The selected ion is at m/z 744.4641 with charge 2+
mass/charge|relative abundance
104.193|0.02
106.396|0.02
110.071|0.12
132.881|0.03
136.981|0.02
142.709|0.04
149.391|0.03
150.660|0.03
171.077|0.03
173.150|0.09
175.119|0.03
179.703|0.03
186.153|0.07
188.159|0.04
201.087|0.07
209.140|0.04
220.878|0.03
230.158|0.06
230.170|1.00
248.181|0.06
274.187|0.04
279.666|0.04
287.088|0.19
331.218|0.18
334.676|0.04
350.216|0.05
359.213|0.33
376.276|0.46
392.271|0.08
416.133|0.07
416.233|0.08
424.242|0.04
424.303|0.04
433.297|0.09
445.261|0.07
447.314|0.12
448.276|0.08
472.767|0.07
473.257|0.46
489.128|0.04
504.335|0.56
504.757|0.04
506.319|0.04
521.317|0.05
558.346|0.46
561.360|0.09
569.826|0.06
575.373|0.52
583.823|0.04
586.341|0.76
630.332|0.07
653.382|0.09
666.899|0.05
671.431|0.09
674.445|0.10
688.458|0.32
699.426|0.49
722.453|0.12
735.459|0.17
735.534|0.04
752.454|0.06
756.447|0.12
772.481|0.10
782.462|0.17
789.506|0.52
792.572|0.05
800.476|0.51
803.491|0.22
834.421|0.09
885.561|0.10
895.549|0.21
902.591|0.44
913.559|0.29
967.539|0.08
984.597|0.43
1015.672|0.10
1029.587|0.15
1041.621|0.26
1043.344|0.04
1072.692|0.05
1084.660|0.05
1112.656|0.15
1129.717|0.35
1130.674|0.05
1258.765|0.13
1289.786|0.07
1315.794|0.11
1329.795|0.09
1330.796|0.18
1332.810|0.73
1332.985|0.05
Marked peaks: y1+ = 376.276; y2+ = 447.314; y3+ = 504.335; y4+ = 575.373; y5+ = 688.458; y6+ = 789.506; y7+ = 902.591; y8+ = 1015.672; y9+ = 1072.692; y10+ = 1129.717; b1+ = 359.213; b2+ = 416.233; b3+ = 473.257; b4+ = 586.341; b5+ = 699.426; b6+ = 800.476; b7+ = 913.559; b8+ = 984.597; b9+ = 1041.621; b10+ = 1112.656; y4-NH3+ = 558.346; y5-NH3+ = 671.431; y6-NH3+ = 772.481; y7-NH3+ = 885.561; b6-H2O+ = 782.462; b7-H2O+ = 895.549; a1+ = 331.218; a3+ = 445.261; a10+ = 1084.660; parent-H2O++ = 735.459; cleaved tag = 230.170
Possible peptides:
  [TMT6plex]-EGGILTLAGAK[TMT6plex]: 99%
Modifications: a TMT 6/10/11-plex tag on the N-terminus and a TMT 6/10/11-plex tag on K11 | Formula: C61[13C]8H120N14[15N]2O19 | Calculated mass: 1486.9125 Da | Error: +0.8 ppm | Cleavages seen: 10 of 10 | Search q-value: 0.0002 | Stretches of unproven order: none

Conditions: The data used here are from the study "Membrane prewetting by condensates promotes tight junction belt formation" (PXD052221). The sample analysed here came from Canis lupus familiaris. The digestion used trypsin. Instrument used: Orbitrap Fusion Lumos.